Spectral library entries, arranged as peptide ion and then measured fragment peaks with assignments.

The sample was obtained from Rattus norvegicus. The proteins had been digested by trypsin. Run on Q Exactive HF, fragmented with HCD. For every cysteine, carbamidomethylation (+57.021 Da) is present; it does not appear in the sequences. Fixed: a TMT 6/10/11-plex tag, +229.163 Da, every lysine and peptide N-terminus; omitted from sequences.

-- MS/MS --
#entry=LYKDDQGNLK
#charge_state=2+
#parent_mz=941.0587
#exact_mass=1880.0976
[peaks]
<104.492, 98>;
<104.506, 113>;
<104.511, 434>;
<104.519, 81>;
<104.559, 754>;
<104.568, 181>;
<104.615, 592>;
<104.623, 239>;
<104.670, 150>;
<107.967, 83>;
<138.055, 94>;
<156.124, 73>;
<159.133, 83>;
<173.150, 92>;
<175.157, 81>;
<216.990, 138>;
<217.010, 188>;
<217.031, 108>;
<230.170, 999> <whole tag>;
<304.306, 143>;
<315.262, 83> <a1>;
<343.255, 291> <b1>;
<376.276, 712> <y1>;
<398.260, 89>;
<479.287, 71>;
<489.360, 192> <y2>;
<506.318, 159> <b2>;
<547.321, 83> <b5^2>;
<583.366, 154>;
<629.347, 180>;
<660.429, 156> <y4>;
<688.405, 75> <y8^2>;
<753.423, 85> <b9^2>;
<769.937, 240> <y9^2>;
<771.471, 104> <y5-17>;
<788.484, 823> <y5>;
<855.458, 91>;
<861.999, 174>;
<862.500, 240>;
<863.528, 166>;
<903.512, 573> <y6>;
<931.453, 76>;
<932.071, 477>;
<932.554, 702> <prec-17^2>;
<978.605, 649> <b4>;
<1018.544, 152> <y7>;
<1093.630, 927> <b5>;
<1110.520, 77>;
<1221.701, 111> <b6>;
<1375.806, 71> <y8>;
<1376.795, 77>;
<1392.760, 144> <b8>;
<1477.847, 85> <a9>;
<1505.850, 173> <b9>;
<1523.864, 98>;
<1538.843, 175> <y9>;
<1539.869, 81>;
<1651.944, 166>;
<1705.953, 89>;
<1706.965, 107>;
<1708.958, 119>;
<1709.994, 80>;
<1723.034, 313>;
<1723.993, 873>
Probability correct: 99%

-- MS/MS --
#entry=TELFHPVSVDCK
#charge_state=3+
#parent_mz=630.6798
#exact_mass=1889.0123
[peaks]
<101.072, 78>;
<102.055, 109> <imm(E)>;
<110.072, 999> <imm(H)>;
<120.081, 305> <imm(F)>;
<136.076, 118>;
<168.102, 95>;
<169.134, 282>;
<175.119, 153>;
<184.097, 131>;
<197.129, 150>;
<230.171, 708> <whole tag>;
<248.181, 270>;
<284.160, 81> <int PVS>;
<376.276, 659> <y1>;
<402.219, 560>;
<415.243, 82>;
<429.241, 256> <b5^2>;
<460.260, 94> <b2>;
<473.328, 85>;
<489.361, 126>;
<505.324, 135>;
<513.299, 109>;
<517.279, 146> <y7^2>;
<518.279, 400>;
<527.304, 89> <b7^2>;
<536.307, 282> <y2>;
<559.333, 104>;
<560.300, 77>;
<573.346, 288> <b3>;
<575.369, 70>;
<585.311, 66>;
<596.016, 126>;
<601.329, 227>;
<602.346, 77>;
<603.368, 288>;
<613.357, 93>;
<618.402, 76>;
<651.335, 265> <y3>;
<652.385, 134>;
<665.870, 65>;
<685.357, 84>;
<692.418, 79> <a4>;
<720.414, 606> <b4>;
<723.427, 161>;
<750.398, 112> <y4>;
<770.452, 92>;
<775.451, 70>;
<785.473, 111>;
<786.478, 147>;
<829.482, 123>;
<831.400, 73>;
<837.436, 473> <y5>;
<856.599, 227>;
<857.461, 214>;
<857.594, 299>;
<858.612, 388>;
<884.542, 100>;
<885.549, 142>;
<904.501, 173>;
<936.503, 96> <y6>;
<998.623, 81>;
<1033.555, 189> <y7>;
<1101.676, 152>;
<1102.685, 259>
Probability correct: 99%

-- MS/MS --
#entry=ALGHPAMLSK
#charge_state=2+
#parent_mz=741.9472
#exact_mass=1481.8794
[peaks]
<110.072, 307> <imm(H)>;
<155.082, 771>;
<175.119, 399>;
<218.050, 375>;
<226.119, 457>;
<230.171, 868> <whole tag>;
<248.180, 202>;
<273.213, 149> <a1>;
<283.140, 542>;
<301.207, 276> <b1>;
<307.104, 149>;
<317.204, 162>;
<352.162, 589>;
<370.172, 230>;
<376.275, 401> <y1>;
<400.277, 117>;
<414.292, 235> <b2>;
<423.201, 236>;
<463.309, 197> <y2>;
<471.315, 304> <b3>;
<492.257, 288>;
<523.834, 119>;
<524.246, 329>;
<537.283, 127>;
<576.392, 120> <y3>;
<580.378, 307> <a4>;
<597.367, 115>;
<608.379, 541> <b4>;
<622.304, 124>;
<641.422, 402>;
<645.376, 265>;
<671.426, 178>;
<698.461, 213>;
<710.413, 118>;
<710.916, 899>;
<713.429, 121>;
<714.467, 360>;
<732.364, 121>;
<732.905, 138>;
<734.349, 132>;
<751.332, 180>;
<752.330, 285>;
<808.367, 330>;
<809.368, 406>;
<826.389, 409>;
<827.392, 632>;
<875.526, 999> <y6>;
<886.451, 137>;
<921.448, 159>;
<939.477, 178>;
<940.480, 323>;
<983.508, 326>;
<1032.505, 197>;
<1040.521, 219>;
<1041.521, 554>;
<1069.598, 163> <y8>;
<1112.559, 321>;
<1169.531, 227>;
<1199.584, 151>;
<1256.613, 213>;
<1325.758, 197>;
<1326.769, 222>;
<1327.740, 232>;
<1329.703, 119>
Probability correct: 99%

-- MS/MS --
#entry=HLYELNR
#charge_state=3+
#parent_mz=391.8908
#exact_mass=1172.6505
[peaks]
<100.113, 126>;
<110.072, 859> <imm(H)>;
<112.087, 136> <imm(R-17)>;
<116.071, 72>;
<136.076, 886> <imm(Y)>;
<149.024, 103>;
<156.077, 311>;
<158.093, 231> <y1-17>;
<158.613, 95>;
<170.121, 145>;
<175.119, 999> <y1>;
<175.155, 65>;
<176.160, 77>;
<184.119, 95> <b1^2>;
<213.099, 139>;
<220.147, 98>;
<227.635, 159>;
<230.170, 690> <whole tag>;
<241.632, 94>;
<248.181, 594>;
<249.160, 133>;
<249.207, 65>;
<255.146, 90>;
<271.176, 115>;
<272.136, 84> <y2-17>;
<272.172, 145>;
<273.212, 102>;
<289.162, 80> <y2>;
<289.207, 66>;
<301.208, 247>;
<317.203, 361>;
<329.239, 82>;
<331.218, 194>;
<339.235, 107> <a1>;
<342.212, 68>;
<343.256, 73>;
<345.199, 69>;
<367.230, 765> <b1>;
<376.276, 253>;
<383.214, 70>;
<398.262, 82>;
<400.284, 88>;
<402.246, 207> <y3>;
<418.251, 188>;
<430.288, 216>;
<433.298, 179>;
<459.264, 66>;
<469.335, 82>;
<480.314, 331> <b2>;
<484.325, 190>;
<497.329, 523>;
<507.318, 168>;
<511.346, 91>;
<513.350, 91>;
<531.288, 361> <y4>;
<544.328, 209>;
<545.325, 63>;
<582.420, 95>;
<584.376, 83>;
<610.415, 295>;
<625.384, 72>;
<626.398, 224>;
<627.400, 396>;
<694.354, 237> <y5>
Probability correct: 99%

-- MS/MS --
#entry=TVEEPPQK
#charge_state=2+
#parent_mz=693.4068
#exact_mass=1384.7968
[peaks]
<115.341, 35>;
<115.623, 32>;
<136.516, 36>;
<144.776, 33>;
<175.119, 44>;
<175.156, 39>;
<176.161, 66>;
<217.491, 88>;
<217.510, 117>;
<217.529, 99>;
<217.549, 71>;
<230.170, 446> <whole tag>;
<273.214, 39>;
<287.193, 58>;
<303.224, 71> <a1>;
<304.306, 88>;
<306.412, 40>;
<331.217, 291> <b1>;
<349.723, 46> <y4^2>;
<376.276, 199> <y1>;
<402.292, 43> <a2>;
<409.464, 39>;
<430.289, 224> <b2>;
<485.296, 33>;
<491.013, 41>;
<531.334, 90> <a3>;
<541.316, 76> <b3-18>;
<546.275, 73>;
<559.328, 365> <b3>;
<601.390, 174> <y3>;
<660.376, 144> <a4>;
<684.405, 156> <prec-18^2>;
<687.372, 75>;
<688.371, 778> <b4>;
<698.441, 999> <y4>;
<785.421, 102> <b5>;
<803.906, 38>;
<809.483, 58> <y5-18>;
<827.487, 110> <y5>;
<956.528, 99> <y6>;
<1055.597, 134> <y7>;
<1141.557, 37>;
<1156.636, 63>;
<1227.679, 140>;
<1228.672, 267>;
<1231.695, 172>
Probability correct: 99%